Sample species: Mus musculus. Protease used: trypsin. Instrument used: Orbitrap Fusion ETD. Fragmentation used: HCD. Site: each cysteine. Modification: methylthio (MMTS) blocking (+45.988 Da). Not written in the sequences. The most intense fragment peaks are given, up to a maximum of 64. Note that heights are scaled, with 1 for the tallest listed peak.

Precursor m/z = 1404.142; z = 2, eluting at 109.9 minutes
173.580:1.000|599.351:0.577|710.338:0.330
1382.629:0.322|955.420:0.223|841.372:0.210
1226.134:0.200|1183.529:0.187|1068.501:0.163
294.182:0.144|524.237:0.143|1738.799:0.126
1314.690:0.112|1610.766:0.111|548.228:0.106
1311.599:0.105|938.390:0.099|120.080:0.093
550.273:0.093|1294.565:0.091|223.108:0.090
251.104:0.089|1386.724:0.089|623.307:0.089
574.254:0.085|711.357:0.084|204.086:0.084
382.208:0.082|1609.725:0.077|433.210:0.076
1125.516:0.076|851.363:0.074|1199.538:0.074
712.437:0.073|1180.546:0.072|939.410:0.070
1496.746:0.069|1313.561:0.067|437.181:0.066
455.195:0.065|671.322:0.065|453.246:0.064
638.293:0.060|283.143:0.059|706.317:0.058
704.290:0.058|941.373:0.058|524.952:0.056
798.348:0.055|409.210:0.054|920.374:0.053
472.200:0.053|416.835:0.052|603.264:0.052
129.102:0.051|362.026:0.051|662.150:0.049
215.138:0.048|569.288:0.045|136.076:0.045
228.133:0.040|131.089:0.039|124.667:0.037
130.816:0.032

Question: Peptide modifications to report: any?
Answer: No, there is none to report.

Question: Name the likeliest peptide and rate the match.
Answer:
1. SYFGLDDASLENIAQDLNMSVDDFK: 99%

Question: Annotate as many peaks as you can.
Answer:
294.182	y2
409.210	y3
524.237	y4
623.307	y5
710.338	y6
841.372	y7
955.420	y8
1068.501	y9
1183.529	y10
1311.599	y11
1382.629	y12
1738.799	y15
251.104	b2
455.195	b4
129.102	y1-H2O
437.181	b4-H2O
550.273	b5-H2O
851.363	b8-H2O
938.390	b9-H2O
1294.565	b12-H2O
223.108	a2
228.133	int NI
433.210	int FGLD
120.080	immonium F
136.076	immonium Y

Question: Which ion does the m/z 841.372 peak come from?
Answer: m/z 841.372 represents y7, namely the last 7 residues (MSVDDFK), charge 1+.

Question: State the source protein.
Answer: T-cell-specific guanine nucleotide triphosphate-binding protein 1 (Tgtp1, Q62293), residues 304 to 328.

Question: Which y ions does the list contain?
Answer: y2, y3, y4, y5, y6, y7, y8, y9, y10, y11, y12 and y15.

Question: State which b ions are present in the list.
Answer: b2 and b4.